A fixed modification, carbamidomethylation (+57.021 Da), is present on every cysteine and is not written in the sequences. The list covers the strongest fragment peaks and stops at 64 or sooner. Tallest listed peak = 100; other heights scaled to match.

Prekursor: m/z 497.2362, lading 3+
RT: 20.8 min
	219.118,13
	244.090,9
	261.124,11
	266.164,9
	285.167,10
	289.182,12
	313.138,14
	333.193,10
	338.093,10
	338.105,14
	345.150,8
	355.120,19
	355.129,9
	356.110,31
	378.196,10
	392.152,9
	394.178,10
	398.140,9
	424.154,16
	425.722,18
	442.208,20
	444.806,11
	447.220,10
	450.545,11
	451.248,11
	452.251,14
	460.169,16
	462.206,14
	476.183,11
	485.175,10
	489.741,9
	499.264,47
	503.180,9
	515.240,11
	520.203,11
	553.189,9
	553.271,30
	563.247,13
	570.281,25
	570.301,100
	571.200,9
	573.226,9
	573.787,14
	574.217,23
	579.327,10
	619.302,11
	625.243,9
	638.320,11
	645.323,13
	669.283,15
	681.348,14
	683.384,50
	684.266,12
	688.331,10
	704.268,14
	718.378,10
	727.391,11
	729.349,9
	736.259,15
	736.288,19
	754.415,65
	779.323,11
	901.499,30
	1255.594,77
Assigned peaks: 570.30: y5, 1255.59: y11-H2O, 754.42: y7, 683.38: y6, 499.26: y4, 901.50: y8, 553.27: y5-NH3, 736.29: b6, 460.17: b4, 520.20: internal QDEF, 451.25: y8++, 333.19: y6-H2O++, 266.16: y2-H2O, 571.20: b5-H2O
Interpretation: SEQDEFALASQHK 99%
Error: +1.5 ppm
Intensity explained: 43%
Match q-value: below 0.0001
Protein match: Beta-ketothiolase (phbA-1, Q57BB0)
Protein positions: 175-187
Species: Brucella abortus
Observed mass: 1488.687 Da

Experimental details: This one is from Brucella abortus. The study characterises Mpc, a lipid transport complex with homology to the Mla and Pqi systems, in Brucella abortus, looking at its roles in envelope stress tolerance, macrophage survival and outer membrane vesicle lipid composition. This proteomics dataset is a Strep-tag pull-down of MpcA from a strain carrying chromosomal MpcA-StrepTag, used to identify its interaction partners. The sample: material: cell lysate; extract: Strep-tag affinity pull-down of MpcA (MagStrep XT beads). Protease for the digest: trypsin. Data were collected on timsTOF Pro.